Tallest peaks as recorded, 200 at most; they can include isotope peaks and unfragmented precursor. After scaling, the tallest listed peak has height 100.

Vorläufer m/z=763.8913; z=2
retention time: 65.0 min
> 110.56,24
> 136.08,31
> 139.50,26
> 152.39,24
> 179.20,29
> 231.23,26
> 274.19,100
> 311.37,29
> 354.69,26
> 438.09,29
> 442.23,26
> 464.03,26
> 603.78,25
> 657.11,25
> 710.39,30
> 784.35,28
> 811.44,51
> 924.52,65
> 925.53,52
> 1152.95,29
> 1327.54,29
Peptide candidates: {"AC(cam)SGNLITAHLDVR": "90%"}
Mods: carbamidomethylation on C2; Monoisotopic mass: 1525.7671 Da; Error: +0.6 ppm; Share of listed intensity explained: 41%; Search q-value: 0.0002; Protein: Dehydrogenase/reductase 9 (DHRS9, A0A671UUN0); Residues: 72-85; Protein's organism: Sparus aurata; Measured neutral mass: 1525.768 Da
Fragment annotation: 274.19 is y2; 710.39 is y6; 811.44 is y7; 924.52 is y8; 925.53 is y8 M+1

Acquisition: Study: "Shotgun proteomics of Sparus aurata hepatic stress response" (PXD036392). The sample originates from Sparus aurata. Sample conditions: material: liver; trial: net handling; time: 45 days. Peptides were generated by digestion with trypsin. The mass spectrometer used for acquisition was Q Exactive.